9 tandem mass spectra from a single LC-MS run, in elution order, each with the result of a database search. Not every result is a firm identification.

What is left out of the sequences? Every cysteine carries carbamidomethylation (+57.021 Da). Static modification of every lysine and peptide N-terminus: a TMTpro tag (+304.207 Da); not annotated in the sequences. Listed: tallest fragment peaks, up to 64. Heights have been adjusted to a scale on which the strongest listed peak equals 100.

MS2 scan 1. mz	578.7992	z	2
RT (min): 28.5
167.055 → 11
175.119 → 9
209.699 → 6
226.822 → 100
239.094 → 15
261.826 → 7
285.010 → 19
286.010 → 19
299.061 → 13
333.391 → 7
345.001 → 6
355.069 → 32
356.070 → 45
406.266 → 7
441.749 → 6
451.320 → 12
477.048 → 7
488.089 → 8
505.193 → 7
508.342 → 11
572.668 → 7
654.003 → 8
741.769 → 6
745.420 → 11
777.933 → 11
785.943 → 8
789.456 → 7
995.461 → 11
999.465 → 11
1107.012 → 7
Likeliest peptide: unidentified
Neutral mass: 1155.584 Da

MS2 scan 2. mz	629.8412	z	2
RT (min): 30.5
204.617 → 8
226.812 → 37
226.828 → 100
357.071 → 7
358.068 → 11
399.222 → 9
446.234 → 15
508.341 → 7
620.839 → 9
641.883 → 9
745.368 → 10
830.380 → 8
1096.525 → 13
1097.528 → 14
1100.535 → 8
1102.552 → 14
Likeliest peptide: none found
Neutral mass: 1257.668 Da

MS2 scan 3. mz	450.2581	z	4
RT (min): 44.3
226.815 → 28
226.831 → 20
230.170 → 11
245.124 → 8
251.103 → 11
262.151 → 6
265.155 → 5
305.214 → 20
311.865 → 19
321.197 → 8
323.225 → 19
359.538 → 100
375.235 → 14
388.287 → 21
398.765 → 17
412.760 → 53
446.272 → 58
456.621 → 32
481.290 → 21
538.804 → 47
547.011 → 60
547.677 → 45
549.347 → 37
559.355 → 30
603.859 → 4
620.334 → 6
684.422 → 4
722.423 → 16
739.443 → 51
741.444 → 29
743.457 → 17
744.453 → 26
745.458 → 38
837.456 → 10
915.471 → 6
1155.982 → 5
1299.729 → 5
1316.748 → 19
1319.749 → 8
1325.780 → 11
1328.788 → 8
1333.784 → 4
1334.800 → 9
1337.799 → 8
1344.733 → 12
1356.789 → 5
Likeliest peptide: RNFTTEVLGTISR
Confidence in the match: 25%
Close rivals: none
Neutral mass: 1797.003 Da
Peak identities:
226.815 → 28 [?]
226.831 → 20 [?]
230.170 → 11 [?]
245.124 → 8 [y2-NH3]
251.103 → 11 [?]
262.151 → 6 [y2]
265.155 → 5 [?]
305.214 → 20 [tag ion]
311.865 → 19 [?]
321.197 → 8 [?]
323.225 → 19 [?]
359.538 → 100 [?]
375.235 → 14 [y3]
388.287 → 21 [?]
398.765 → 17 [?]
412.760 → 53 [?]
446.272 → 58 [?]
456.621 → 32 [?]
481.290 → 21 [?]
538.804 → 47 [y10++]
547.011 → 60 [?]
547.677 → 45 [?]
549.347 → 37 [?]
559.355 → 30 [?]
603.859 → 4 [?]
620.334 → 6 [?]
684.422 → 4 [?]
722.423 → 16 [b3]
739.443 → 51 [?]
741.444 → 29 [?]
743.457 → 17 [?]
744.453 → 26 [?]
745.458 → 38 [y7]
837.456 → 10 [?]
915.471 → 6 [?]
1155.982 → 5 [?]
1299.729 → 5 [?]
1316.748 → 19 [?]
1319.749 → 8 [?]
1325.780 → 11 [?]
1328.788 → 8 [?]
1333.784 → 4 [?]
1334.800 → 9 [?]
1337.799 → 8 [?]
1344.733 → 12 [?]
1356.789 → 5 [?]

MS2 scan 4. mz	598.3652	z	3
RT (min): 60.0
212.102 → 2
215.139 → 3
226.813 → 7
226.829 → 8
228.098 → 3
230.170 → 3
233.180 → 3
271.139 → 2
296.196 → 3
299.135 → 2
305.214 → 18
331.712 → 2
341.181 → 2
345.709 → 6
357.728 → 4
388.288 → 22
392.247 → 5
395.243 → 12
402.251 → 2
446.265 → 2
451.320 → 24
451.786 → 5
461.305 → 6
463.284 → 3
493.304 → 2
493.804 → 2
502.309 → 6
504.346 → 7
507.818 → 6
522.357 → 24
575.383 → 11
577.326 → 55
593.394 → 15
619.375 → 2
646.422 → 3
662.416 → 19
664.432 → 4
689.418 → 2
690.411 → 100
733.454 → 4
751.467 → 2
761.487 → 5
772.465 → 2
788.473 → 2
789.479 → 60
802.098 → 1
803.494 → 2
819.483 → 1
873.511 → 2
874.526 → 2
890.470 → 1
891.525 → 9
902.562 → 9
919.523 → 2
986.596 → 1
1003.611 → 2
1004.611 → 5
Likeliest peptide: unidentified
Neutral mass: 1792.074 Da

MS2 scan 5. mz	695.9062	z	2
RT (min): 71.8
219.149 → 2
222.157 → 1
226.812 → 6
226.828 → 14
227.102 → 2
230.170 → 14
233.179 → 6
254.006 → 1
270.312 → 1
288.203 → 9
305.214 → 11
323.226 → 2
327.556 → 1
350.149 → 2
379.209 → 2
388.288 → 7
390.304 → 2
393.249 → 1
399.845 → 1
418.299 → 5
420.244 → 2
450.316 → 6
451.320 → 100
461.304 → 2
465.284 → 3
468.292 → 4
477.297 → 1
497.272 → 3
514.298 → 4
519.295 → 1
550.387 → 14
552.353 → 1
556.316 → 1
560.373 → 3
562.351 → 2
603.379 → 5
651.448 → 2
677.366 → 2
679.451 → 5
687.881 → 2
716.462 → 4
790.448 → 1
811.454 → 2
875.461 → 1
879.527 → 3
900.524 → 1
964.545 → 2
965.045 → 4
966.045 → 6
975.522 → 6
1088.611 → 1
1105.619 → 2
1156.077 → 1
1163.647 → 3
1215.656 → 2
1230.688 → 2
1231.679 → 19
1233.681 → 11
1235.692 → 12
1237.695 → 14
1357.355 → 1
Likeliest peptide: no peptide assigned
Neutral mass: 1389.798 Da

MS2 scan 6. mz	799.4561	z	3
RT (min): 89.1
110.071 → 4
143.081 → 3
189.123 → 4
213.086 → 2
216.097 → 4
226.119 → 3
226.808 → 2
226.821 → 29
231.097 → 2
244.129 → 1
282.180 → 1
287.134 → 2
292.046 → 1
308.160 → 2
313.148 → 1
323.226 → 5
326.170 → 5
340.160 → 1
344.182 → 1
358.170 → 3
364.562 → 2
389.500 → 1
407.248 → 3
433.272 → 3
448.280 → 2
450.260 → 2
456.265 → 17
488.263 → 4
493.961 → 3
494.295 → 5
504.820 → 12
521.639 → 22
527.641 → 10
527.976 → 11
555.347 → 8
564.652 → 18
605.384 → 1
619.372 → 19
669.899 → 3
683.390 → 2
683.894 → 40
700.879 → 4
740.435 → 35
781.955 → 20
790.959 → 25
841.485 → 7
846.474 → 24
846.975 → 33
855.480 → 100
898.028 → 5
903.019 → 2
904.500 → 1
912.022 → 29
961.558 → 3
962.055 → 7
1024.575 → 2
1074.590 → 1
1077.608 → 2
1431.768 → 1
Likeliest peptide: unassigned
Neutral mass: 2395.346 Da

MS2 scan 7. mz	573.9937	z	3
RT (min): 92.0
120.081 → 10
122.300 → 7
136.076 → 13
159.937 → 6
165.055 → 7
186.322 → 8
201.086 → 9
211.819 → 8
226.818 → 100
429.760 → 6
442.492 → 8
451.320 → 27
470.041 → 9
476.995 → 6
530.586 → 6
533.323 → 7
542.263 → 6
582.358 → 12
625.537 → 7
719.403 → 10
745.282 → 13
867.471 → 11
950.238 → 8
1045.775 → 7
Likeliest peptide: no peptide assigned
Neutral mass: 1718.959 Da

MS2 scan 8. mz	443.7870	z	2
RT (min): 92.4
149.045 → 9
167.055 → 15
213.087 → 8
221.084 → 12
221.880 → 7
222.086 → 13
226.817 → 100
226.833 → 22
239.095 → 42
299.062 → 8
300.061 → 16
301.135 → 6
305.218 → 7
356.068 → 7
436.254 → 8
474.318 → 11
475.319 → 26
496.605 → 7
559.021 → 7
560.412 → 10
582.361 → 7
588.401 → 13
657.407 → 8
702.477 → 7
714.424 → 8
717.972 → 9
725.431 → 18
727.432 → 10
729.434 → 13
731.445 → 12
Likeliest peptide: unknown
Neutral mass: 885.559 Da

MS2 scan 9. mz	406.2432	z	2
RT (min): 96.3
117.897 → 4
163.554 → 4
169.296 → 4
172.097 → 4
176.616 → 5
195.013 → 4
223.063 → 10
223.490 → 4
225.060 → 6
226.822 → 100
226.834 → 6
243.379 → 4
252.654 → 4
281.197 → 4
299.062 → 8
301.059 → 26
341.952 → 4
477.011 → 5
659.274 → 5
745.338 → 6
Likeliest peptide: unidentified
Neutral mass: 810.472 Da

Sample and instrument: Source organism: Bdellovibrio bacteriovorus HD100. The sample: strain: HD100 and K-12 MG1655; material: cell pellet; genotype: wild type; medium: Ca/HEPES buffer. Cleavage enzyme: trypsin. The instrument used was Orbitrap Fusion Lumos.